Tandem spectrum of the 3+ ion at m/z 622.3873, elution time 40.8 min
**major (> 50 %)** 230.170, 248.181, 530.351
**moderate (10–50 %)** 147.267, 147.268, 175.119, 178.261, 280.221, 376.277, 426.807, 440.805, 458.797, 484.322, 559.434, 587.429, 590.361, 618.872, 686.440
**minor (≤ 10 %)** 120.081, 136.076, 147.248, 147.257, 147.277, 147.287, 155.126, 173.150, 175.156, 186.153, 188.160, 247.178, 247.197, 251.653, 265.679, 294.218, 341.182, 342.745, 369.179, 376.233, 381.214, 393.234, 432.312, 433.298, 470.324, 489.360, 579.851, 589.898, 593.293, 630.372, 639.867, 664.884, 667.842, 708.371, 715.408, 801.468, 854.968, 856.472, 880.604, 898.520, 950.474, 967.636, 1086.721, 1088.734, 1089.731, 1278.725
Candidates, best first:
* [+229.1629]-K[+229.1629]PPVSPN[+0.9840]GVPGK[+229.1629]	0.99
Molecular formula: C77[13C]12H148N17[15N]3O22
Calculated mass: 1864.1391 Da
Intensity explained: 51%
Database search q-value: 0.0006
Fragment assignments: 230.170 tag ion, 265.679 y3^2, 294.218 b1^2, 342.745 b2^2, 369.179 PN[+0.9840]GV internal, 376.277 y1, 381.214 PPVS internal, 433.298 y2, 440.805 b4^2, 484.322 b5^2, 530.351 y3, 559.434 a1, 587.429 b1, 590.361 b7^2, 593.293 PPVSPN[+0.9840] internal, 618.872 b8^2, 639.867 y11^2, 686.440 y5, 801.468 y6, 880.604 b4, 898.520 y7, 967.636 b5, 1278.725 y11

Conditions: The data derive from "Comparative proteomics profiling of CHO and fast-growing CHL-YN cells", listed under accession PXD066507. Sample origin: Cricetulus griseus. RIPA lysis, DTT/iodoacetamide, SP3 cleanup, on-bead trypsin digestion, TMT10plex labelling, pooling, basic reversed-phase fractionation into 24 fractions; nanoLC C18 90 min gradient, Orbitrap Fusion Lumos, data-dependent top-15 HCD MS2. Sample conditions: tmt channels: CHO-K1-IgG cells, CHL-YN-IgG cells, lung tissue (triplicates); fraction: 24. Proteins were proteolysed with trypsin. How were the spectra acquired? On Orbitrap Fusion Lumos, using HCD.